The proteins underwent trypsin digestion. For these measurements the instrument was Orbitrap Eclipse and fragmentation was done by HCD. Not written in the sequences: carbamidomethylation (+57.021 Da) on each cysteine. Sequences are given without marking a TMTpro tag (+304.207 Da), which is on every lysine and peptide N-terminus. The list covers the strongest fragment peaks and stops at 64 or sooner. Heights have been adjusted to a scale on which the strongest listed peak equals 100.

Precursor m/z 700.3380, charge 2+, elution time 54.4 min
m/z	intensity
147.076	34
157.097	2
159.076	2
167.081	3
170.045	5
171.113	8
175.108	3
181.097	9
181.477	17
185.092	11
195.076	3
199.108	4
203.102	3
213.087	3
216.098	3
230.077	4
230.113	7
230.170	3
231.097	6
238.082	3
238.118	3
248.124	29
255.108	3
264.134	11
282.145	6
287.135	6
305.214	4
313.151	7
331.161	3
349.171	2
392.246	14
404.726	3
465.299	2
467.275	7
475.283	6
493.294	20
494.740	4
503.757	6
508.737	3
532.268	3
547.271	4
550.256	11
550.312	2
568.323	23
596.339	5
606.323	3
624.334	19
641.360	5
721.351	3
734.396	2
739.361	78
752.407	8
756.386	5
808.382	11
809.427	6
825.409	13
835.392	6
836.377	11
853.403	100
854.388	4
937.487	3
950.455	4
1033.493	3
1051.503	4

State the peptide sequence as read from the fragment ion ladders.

With a charge of 2+, the precursor at m/z 700.3380 amounts to 1398.661 Da as a neutral molecule.

Start at 19.018 (water plus a proton) and follow the y series from the C-terminus:
y1 147.076: +128.058 = Q
y2 248.124: +101.048 = T
y3 349.171: +101.047 = T
y5 547.271: +198.100 = a gap that fits P + T (order open)
End of the y ladder to MH+: 852.40 = an open gap

Starting from a proton (1.007), the b series reads from the N-terminus:
b1 392.246: +391.239 = S with the terminal +304.21
b2 493.294: +101.048 = T
b3 624.334: +131.040 = M
b4 739.361: +115.027 = D
b5 853.403: +114.042 = N
b6 950.455: +97.052 = P
b7 1051.503: +101.048 = T
(MH+ - H2O) less the final b ion: 330.16 = an open gap

This spectrum was matched to STMDNPTTTQ, which has a computed mass of 1398.662 Da.

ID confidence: very high
Matched peaks:
853.403 b5
739.361 b4
147.076 y1
248.124 y2
493.294 b2
624.334 b3
392.246 b1
825.409 a5
836.377 b5-NH3
185.092 int. TT-H2O
181.097 int. PT-H2O
171.113 int. PT-CO
230.113 y2-H2O
313.151 int. NPT
231.097 y2-NH3
475.283 b2-H2O
835.392 b5-H2O
596.339 a3
305.214 intact tag
199.108 int. PT
1051.503 b7
230.077 int. DN
950.455 b6
547.271 y5
1033.493 b7-H2O
175.108 int. TT-CO
606.323 b3-H2O
203.102 int. TT
331.161 y3-H2O
721.351 b4-H2O
349.171 y3
465.299 a2